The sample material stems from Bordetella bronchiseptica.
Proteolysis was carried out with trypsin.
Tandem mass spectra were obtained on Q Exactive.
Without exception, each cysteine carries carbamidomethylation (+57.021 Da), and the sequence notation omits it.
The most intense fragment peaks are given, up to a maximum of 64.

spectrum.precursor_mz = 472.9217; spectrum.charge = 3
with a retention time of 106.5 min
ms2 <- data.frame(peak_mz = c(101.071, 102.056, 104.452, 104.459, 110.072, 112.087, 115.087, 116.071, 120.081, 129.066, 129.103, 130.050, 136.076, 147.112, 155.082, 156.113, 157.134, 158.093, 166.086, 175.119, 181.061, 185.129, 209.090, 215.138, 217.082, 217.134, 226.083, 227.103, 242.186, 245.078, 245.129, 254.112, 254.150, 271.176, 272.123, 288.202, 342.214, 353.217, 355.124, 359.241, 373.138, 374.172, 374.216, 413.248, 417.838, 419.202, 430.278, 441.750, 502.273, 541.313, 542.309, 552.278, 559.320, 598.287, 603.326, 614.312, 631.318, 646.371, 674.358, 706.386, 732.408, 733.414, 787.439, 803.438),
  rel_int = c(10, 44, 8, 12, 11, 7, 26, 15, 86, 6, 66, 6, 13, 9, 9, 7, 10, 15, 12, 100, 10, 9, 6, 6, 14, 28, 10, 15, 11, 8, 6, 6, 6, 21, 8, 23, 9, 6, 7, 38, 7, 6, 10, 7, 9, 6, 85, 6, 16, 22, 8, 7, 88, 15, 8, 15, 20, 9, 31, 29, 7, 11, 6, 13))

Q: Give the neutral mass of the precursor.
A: M = (m/z − 1.00728) × 3 = 1415.743 Da.

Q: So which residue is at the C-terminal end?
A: R = arginine.

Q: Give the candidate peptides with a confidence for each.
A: LKENEPFEAALR
ID confidence: 98%

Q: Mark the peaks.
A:
| m/z | ion |
|---|---|
| 102.056 | imm E |
| 112.087 | imm R-NH3 |
| 120.081 | imm F |
| 157.134 | int. AL-CO |
| 158.093 | y1-NH3 |
| 175.119 | y1 |
| 185.129 | int. AL |
| 209.090 | int. EP-H2O |
| 217.134 | int. PF-CO |
| 227.103 | int. EP |
| 242.186 | b2 |
| 245.129 | int. PF |
| 254.112 | int. EAA-H2O |
| 271.176 | y2-NH3 |
| 272.123 | int. EAA |
| 288.202 | y2 |
| 342.214 | y3-NH3 |
| 353.217 | b3-H2O |
| 355.124 | int. ENE-H2O |
| 359.241 | y3 |
| 373.138 | int. ENE |
| 374.172 | int. EPF |
| 413.248 | y4-NH3 |
| 430.278 | y4 |
| 541.313 | y5-H2O |
| 559.320 | y5 |
| 614.312 | b5 |
| 706.386 | y6 |
| 803.438 | y7 |